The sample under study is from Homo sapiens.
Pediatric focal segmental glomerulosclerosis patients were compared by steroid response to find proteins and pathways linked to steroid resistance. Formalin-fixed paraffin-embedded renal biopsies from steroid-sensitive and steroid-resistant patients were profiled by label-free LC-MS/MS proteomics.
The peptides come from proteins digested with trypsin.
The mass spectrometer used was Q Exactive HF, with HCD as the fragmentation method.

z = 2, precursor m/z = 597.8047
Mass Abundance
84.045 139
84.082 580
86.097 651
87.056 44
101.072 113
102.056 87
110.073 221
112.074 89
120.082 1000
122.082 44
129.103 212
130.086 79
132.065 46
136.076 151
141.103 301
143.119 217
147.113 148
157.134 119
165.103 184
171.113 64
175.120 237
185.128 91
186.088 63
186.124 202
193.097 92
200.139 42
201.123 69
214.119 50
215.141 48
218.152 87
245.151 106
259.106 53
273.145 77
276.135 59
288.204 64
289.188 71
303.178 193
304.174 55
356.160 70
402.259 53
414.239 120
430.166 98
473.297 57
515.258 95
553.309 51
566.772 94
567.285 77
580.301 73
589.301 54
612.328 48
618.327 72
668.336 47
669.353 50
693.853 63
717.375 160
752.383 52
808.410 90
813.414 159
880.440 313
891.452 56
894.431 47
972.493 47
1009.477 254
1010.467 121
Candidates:
1) K(cam)EYWENLR - 0.45
2) (cam)-KEYWENLR - 0.45
The peaks do not settle the modification site.
From protein: Betaine--homocysteine S-methyltransferase 1 (BHMT, Q93088) | Precursor neutral mass: 1193.595 Da
Identified fragments (top candidate):
imm E-H2O	84.045
imm L/I	86.097
imm N	87.056
imm E	102.056
imm Y	136.076
y1	175.120
y2	288.204
prec-NH3 2+	589.301
y5	717.375
y6	880.440
y7	1009.477